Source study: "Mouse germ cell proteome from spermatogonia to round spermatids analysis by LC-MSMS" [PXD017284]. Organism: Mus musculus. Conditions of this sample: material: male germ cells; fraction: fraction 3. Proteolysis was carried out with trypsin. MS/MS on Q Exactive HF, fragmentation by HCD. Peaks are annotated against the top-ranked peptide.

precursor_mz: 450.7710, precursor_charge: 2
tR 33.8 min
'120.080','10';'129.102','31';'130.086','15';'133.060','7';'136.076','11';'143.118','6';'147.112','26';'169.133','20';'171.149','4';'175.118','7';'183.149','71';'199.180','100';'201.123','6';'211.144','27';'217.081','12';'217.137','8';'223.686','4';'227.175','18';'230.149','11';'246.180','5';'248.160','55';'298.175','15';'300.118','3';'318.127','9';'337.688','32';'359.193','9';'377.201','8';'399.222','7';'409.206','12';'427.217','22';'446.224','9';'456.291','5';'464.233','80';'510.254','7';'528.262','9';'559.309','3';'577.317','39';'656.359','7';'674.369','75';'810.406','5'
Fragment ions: 147.112 = y1, 248.160 = y2, 377.201 = y3, 464.233 = y4, 577.317 = y5, 674.369 = y6, 337.688 = y6^2+, 227.175 = b2, 129.102 = y1-H2O, 130.086 = y1-NH3, 230.149 = y2-H2O, 359.193 = y3-H2O, 446.224 = y4-H2O, 559.309 = y5-H2O, 656.359 = y6-H2O, 199.180 = a2, 183.149 = int LP-CO, 201.123 = int IS, 211.144 = int LP, 217.081 = int SE, 298.175 = int PIS, 300.118 = int SET-H2O, 318.127 = int SET, 427.217 = int PISE, 528.262 = int PISET
Best candidate: ILPISETK [99%]
Monoisotopic mass: 899.5328 Da; Precursor mass error: -5.9 ppm; Intensity explained: 85%; Backbone bonds with an ion: 6 of 7; Measured neutral mass: 899.527 Da; Order not fixed by the main ion series: none